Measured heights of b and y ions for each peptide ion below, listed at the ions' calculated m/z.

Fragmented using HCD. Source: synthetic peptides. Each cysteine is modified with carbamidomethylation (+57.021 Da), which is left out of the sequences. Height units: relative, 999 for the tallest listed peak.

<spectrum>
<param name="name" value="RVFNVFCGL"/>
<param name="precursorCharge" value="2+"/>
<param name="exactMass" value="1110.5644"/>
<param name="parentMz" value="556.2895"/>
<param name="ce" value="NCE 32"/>
<mz>132.102 189.123 256.177 259.148 308.682 349.154 403.245 496.222 517.288 616.357 763.425 923.456 980.477</mz>
<intensity>230 350 30 20 40 320 50 40 410 999 809 340 250</intensity>
<assignment>"y1+" "y2+" "b2+" "b4++" "b5++" "y3+" "b3+" "y4+" "b4+" "b5+" "b6+" "b7+" "b8+"</assignment>
</spectrum>

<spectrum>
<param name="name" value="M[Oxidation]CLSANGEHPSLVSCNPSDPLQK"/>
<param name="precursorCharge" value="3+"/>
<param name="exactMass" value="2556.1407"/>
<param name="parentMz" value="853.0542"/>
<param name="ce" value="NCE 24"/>
<mz>147.113 275.171 308.073 392.714 421.157 485.308 508.189 508.700 657.284 706.818 771.385 784.420 839.914 887.371 898.463 932.947 989.968 1016.392 1025.487 1036.927 1058.494 1069.003 1125.545 1145.526 1205.560 1244.594 1541.763</mz>
<intensity>87 43 608 43 434 521 87 43 87 130 174 304 87 130 87 130 217 87 217 87 43 999 565 130 130 43 87</intensity>
<assignment>"y1+" "y2+" "b2+" "y7++" "b3+" "y4+" "b4+" "b9++" "b12++" "b13++" "y14++" "y7+" "y15++" "b16++" "y8+" "y17++" "y18++" "b9+" "y19++" "b19++" "y9+" "y20++" "y21++" "y10+" "y22++" "y11+" "y14+"</assignment>
</spectrum>

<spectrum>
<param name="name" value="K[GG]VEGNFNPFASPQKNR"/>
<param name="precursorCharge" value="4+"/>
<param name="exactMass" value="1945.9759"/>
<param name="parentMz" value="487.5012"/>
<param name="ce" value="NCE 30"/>
<mz>175.119 289.162 321.688 342.214 348.858 365.204 400.722 417.257 471.256 474.257 522.783 528.278 545.315 579.804 642.321 653.339 729.400 789.389 800.437 903.432 947.506</mz>
<intensity>30 30 60 50 210 40 60 40 60 160 999 50 40 70 260 20 100 160 160 20 80</intensity>
<assignment>"y1+" "y2+" "y5++" "b2+" "y9+++" "y6++" "y7++" "y3+" "b3+" "y8++" "y9++" "b4+" "y4+" "y10++" "b5+" "y11++" "y6+" "b6+" "y7+" "b7+" "y8+"</assignment>
</spectrum>

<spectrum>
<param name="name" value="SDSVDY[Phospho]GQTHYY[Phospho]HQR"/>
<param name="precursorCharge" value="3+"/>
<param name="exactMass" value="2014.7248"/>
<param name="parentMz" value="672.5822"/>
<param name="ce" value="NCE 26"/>
<mz>175.119 203.066 290.098 303.178 440.236 542.722 635.262 756.776 814.290 846.329 863.824 907.340 964.854 1084.436</mz>
<intensity>20 200 120 10 20 20 120 210 999 20 290 509 40 10</intensity>
<assignment>"y1+" "b2+" "b3+" "y2+" "y3+" "y7++" "y9++" "y10++" "y11++" "y5+" "y12++" "y13++" "y14++" "y7+"</assignment>
</spectrum>

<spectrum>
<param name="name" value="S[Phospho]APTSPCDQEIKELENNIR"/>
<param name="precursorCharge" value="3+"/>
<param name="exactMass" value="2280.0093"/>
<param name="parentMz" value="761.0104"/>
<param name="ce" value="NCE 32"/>
<mz>175.119 288.203 402.246 508.280 516.289 564.822 645.331 693.373 750.886 758.416 830.902 879.428 887.458 922.944 973.468 1015.553 1021.994 1128.637 1257.680 1385.738 1500.765</mz>
<intensity>40 20 20 70 80 50 120 110 50 140 60 999 230 579 639 170 240 50 20 20 10</intensity>
<assignment>"y1+" "y2+" "y3+" "y8++" "y4+" "y9++" "y5+" "y11++" "y12++" "y6+" "y13++" "y14++" "y7+" "y15++" "y16++" "y8+" "y17++" "y9+" "y10+" "y11+" "y12+"</assignment>
</spectrum>

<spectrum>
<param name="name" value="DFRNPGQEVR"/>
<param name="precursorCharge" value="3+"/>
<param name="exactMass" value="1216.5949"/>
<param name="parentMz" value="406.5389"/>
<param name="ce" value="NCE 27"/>
<mz>175.119 263.103 266.148 267.127 274.187 315.653 343.185 344.164 403.230 408.193 419.204 478.257 531.289 533.247 551.791 588.310 685.363 687.321 815.379</mz>
<intensity>220 40 20 40 589 30 460 200 699 30 160 559 979 999 80 440 50 220 20</intensity>
<assignment>"y1+" "b2+" "y4++" "b4++" "y2+" "b5++" "y6++" "b6++" "y3+" "b7++" "b3+" "y8++" "y4+" "b4+" "y9++" "y5+" "y6+" "b6+" "b7+"</assignment>
</spectrum>